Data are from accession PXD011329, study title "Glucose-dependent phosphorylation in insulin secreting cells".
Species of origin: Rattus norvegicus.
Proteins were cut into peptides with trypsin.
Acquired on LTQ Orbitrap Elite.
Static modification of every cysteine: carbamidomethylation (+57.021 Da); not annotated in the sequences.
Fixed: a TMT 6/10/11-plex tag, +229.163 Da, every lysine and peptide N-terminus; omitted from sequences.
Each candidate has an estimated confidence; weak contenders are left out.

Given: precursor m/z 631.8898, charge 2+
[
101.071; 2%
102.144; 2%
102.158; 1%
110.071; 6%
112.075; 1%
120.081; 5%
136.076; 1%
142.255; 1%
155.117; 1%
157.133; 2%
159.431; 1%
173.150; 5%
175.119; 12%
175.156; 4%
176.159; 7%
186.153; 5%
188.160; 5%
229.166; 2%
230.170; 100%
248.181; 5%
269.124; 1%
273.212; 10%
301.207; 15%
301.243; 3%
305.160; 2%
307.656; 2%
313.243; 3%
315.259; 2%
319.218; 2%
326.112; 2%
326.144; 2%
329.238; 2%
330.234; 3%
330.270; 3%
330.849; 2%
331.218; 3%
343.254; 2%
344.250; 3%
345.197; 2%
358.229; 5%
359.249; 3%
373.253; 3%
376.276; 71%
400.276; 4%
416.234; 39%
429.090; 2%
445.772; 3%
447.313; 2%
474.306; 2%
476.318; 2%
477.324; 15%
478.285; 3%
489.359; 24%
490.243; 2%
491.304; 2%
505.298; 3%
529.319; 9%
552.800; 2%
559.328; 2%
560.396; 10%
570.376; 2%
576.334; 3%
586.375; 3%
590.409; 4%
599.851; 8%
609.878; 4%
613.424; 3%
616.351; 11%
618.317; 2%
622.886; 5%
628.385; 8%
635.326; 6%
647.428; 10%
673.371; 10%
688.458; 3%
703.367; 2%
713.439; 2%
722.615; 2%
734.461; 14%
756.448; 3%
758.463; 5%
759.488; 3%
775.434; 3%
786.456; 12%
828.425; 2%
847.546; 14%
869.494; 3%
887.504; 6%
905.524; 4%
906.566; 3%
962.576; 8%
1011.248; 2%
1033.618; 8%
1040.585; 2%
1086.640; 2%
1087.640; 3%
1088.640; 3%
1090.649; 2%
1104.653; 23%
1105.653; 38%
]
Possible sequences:
1. ADLSGITK	99%
Mods: only the fixed ones
Monoisotopic mass: 1261.7647 Da
Error: +0.2 ppm
Matched intensity: 53%
Bond coverage: 7 of 7
Protein: Alpha-1-antiproteinase (SERPINA1, P34955)
Species: Bos taurus
Measured neutral mass: 1261.765 Da
Stretches of unproven order: none
Annotation: 230.170 (cleaved tag), 273.212 (a1), 301.207 (b1), 359.249 (y1-NH3), 376.276 (y1), 416.234 (b2), 477.324 (y2), 529.319 (b3), 590.409 (y3), 616.351 (b4), 622.886 (p-H2O²⁺), 647.428 (y4), 673.371 (b5), 734.461 (y5), 758.463 (a6), 786.456 (b6), 847.546 (y6), 869.494 (b7-H2O), 887.504 (b7), 962.576 (y7)